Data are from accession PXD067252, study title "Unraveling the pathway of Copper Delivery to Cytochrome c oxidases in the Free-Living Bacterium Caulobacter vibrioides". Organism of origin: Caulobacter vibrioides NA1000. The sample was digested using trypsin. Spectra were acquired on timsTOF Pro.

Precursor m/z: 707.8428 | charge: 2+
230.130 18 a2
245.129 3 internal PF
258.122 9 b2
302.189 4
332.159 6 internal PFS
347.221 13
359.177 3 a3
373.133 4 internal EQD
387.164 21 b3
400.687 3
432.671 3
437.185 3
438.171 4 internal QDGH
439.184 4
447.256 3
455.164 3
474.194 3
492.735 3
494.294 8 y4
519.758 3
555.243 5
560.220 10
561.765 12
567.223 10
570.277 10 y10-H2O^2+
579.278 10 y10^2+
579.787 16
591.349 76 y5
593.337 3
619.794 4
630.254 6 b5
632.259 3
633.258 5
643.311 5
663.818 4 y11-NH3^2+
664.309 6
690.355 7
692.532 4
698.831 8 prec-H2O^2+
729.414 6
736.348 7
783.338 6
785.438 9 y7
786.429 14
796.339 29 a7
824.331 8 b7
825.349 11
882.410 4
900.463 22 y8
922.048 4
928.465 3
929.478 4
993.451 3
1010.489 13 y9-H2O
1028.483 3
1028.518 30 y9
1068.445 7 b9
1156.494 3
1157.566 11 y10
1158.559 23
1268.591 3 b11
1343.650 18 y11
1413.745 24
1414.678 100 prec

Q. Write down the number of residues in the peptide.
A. Residues: 12.

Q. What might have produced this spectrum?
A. AWEQDGHPFSIK
Certainty: 0.99
Runners-up: none in contention

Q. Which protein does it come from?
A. STAS domain protein (CCNA_00440, A0A0H3C3R0), residues 55 to 66.

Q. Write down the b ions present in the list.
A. b2, b3, b5, b7, b9 and b11.